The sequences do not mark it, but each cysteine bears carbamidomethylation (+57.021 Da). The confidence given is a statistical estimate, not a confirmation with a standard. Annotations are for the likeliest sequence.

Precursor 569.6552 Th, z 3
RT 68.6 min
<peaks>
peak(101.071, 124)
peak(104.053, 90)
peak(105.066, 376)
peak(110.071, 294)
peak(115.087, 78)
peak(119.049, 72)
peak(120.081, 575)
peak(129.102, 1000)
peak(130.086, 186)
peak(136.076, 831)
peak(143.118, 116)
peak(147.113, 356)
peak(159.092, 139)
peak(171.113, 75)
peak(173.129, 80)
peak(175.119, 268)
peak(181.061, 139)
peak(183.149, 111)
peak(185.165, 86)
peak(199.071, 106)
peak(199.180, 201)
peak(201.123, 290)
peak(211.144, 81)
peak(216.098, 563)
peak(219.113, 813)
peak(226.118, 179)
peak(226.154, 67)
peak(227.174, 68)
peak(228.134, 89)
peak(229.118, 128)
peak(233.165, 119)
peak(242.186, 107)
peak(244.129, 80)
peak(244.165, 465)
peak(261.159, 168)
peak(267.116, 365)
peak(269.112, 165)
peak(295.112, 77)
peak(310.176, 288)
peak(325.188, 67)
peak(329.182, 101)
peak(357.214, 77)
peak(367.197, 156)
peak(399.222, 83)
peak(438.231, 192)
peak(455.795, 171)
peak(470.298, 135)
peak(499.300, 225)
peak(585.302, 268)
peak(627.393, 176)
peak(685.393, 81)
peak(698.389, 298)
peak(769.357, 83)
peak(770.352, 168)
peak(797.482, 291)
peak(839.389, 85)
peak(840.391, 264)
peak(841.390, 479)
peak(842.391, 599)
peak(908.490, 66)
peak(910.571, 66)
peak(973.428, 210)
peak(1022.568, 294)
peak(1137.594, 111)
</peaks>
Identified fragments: immonium Q = 101.071, immonium F = 120.081, y1-18 = 129.102, y1-17 = 130.086, immonium Y = 136.076, y1 = 147.113, b2-17 = 199.071, b2 = 216.098, y2 = 310.176, int(PQV) = 325.188, b3 = 329.182, int(LKD) = 357.214, y3 = 367.197, y4 = 438.231, int(LLKD) = 470.298, y5 = 585.302, b6 = 685.393, y6 = 698.389, y8-17 = 908.490, y9 = 1022.568, y10 = 1137.594
Candidates, best first:
1. SQLLKDPQVLFAGYK	0.99
Mods: none | Cleavages seen: 10 of 14 | Residues whose order the peaks leave open: S1-Q2, L4-K5, P7-V9

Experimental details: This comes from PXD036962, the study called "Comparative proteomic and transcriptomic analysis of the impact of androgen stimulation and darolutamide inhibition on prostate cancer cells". The sample derives from Homo sapiens. Androgen-sensitive VCaP prostate cancer cells were stimulated with the synthetic androgen R1881 and treated with the AR antagonist darolutamide, and profiled by label-free proteomics at two time points. The study compares protein responses with transcript responses to androgen stimulation and AR inhibition. Protein digestion was performed with trypsin. Recorded with HCD fragmentation (instrument: Q Exactive Plus).